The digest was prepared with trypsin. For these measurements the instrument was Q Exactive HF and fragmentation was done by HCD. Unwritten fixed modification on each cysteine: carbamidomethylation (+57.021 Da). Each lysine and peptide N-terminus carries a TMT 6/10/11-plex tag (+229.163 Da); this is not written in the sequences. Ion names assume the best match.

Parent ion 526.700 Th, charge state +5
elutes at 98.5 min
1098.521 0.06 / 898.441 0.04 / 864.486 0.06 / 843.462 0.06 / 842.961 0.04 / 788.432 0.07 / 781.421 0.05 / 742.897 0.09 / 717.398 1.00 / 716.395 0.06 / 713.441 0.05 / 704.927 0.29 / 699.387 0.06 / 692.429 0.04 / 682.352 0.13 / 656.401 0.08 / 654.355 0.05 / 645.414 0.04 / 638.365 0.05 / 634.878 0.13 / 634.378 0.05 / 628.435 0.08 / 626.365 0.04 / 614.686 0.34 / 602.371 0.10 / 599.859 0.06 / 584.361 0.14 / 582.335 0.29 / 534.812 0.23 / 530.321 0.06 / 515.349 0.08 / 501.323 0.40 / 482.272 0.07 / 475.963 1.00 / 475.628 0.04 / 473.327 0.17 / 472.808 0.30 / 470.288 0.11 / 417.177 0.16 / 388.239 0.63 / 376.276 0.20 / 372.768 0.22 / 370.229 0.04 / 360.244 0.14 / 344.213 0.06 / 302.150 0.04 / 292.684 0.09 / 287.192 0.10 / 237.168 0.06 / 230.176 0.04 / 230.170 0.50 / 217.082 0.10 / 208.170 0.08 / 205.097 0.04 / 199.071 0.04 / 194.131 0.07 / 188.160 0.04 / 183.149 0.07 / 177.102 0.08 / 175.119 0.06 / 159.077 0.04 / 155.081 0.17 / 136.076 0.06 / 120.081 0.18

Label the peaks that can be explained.
| m/z | ion |
|---|---|
| 376.276 | y1 +K |
| 372.768 | y4^2 +VLR |
| 472.808 | y6^2 +AE |
| 530.321 | y7^2 +D |
| 713.441 | y10^2 +PLR |
| 475.963 | y10^3 |
| 582.335 | y13^3 +GFD |
| 614.686 | y14^3 +P |
| 638.365 | y15^3 +A |
| 287.192 | b1 +G |
| 388.239 | b2 +T |
| 501.323 | b3 +I |
| 602.371 | b4 +T |
| 717.398 | b5 +D |
| 788.432 | b6 +A |
| 515.349 | y2-NH3 |
| 628.435 | y3-NH3 |
| 599.859 | y8-NH3^2 |
| 656.401 | y9-NH3^2 |
| 704.927 | y10-NH3^2 |
| 864.486 | y13-NH3^2 |
| 370.229 | b2-H2O |
| 584.361 | b4-H2O |
| 699.387 | b5-H2O |
| 360.244 | a2 |
| 473.327 | a3 |
| 155.081 | int PG |
| 177.102 | int GF-CO |
| 199.071 | int TD-H2O |
| 205.097 | int GF |
| 217.082 | int TD |
| 302.150 | int PGF |
| 417.177 | int PGFD |
| 482.272 | int DPLR |
| 682.352 | int PLRDAE |
| 120.081 | Imm-F |
| 230.170 | cleaved tag |

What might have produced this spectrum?
GTITDAPGFDPLRDAEVLRK
How sure: 0.99

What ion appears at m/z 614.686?
That's y14^3 at m/z 614.686, in other words the last 14 residues (PGFDPLRDAEVLRK), charge 3+.

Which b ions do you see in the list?
b1, b2, b3, b4, b5 and b6.

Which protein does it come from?
Annexin A11 (ANXA11, P50995), residues 192 to 211.